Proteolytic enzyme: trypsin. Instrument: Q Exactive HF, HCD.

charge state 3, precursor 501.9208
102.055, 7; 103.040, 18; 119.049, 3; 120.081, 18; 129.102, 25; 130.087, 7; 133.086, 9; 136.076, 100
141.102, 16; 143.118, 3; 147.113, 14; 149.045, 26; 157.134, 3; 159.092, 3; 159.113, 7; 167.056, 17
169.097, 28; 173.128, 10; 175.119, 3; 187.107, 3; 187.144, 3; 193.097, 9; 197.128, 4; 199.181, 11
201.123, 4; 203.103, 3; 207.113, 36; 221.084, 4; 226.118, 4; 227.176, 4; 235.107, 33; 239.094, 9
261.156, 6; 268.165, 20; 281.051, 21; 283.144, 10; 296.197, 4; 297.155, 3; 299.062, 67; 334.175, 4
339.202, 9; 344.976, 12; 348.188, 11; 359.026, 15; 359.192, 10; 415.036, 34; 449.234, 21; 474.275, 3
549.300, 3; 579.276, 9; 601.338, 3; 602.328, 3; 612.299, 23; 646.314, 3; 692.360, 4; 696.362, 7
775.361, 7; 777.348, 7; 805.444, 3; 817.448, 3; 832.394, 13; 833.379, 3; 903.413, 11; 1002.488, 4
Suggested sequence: AYVPAVAGYYTSNK, probability 0.99
Modifications: none; Calculated mass: 1502.7405 Da; Error: +0.0 ppm; Explained intensity: 42%; Backbone bonds with an ion: 10 of 13; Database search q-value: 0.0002; Residues the ladder does not order: A1-Y2, P4-A5, A7-G8
Fragment assignments:
102.055, 7 <none>; 103.040, 18 <none>; 119.049, 3 <none>; 120.081, 18 <none>; 129.102, 25 <y1-18>; 130.087, 7 <y1-17>; 133.086, 9 <none>; 136.076, 100 <imm Y>
141.102, 16 <none>; 143.118, 3 <none>; 147.113, 14 <y1>; 149.045, 26 <none>; 157.134, 3 <none>; 159.092, 3 <none>; 159.113, 7 <none>; 167.056, 17 <none>
169.097, 28 <none>; 173.128, 10 <none>; 175.119, 3 <none>; 187.107, 3 <none>; 187.144, 3 <none>; 193.097, 9 <none>; 197.128, 4 <none>; 199.181, 11 <none>
201.123, 4 <none>; 203.103, 3 <none>; 207.113, 36 <a2>; 221.084, 4 <none>; 226.118, 4 <none>; 227.176, 4 <none>; 235.107, 33 <b2>; 239.094, 9 <none>
261.156, 6 <y2>; 268.165, 20 <int VPA>; 281.051, 21 <none>; 283.144, 10 <none>; 296.197, 4 <none>; 297.155, 3 <none>; 299.062, 67 <none>; 334.175, 4 <b3>
339.202, 9 <int PAVA>; 344.976, 12 <none>; 348.188, 11 <y3>; 359.026, 15 <none>; 359.192, 10 <none>; 415.036, 34 <none>; 449.234, 21 <y4>; 474.275, 3 <none>
549.300, 3 <none>; 579.276, 9 <none>; 601.338, 3 <b6>; 602.328, 3 <none>; 612.299, 23 <y5>; 646.314, 3 <none>; 692.360, 4 <none>; 696.362, 7 <none>
775.361, 7 <y6>; 777.348, 7 <none>; 805.444, 3 <none>; 817.448, 3 <none>; 832.394, 13 <none>; 833.379, 3 <none>; 903.413, 11 <y8>; 1002.488, 4 <y9>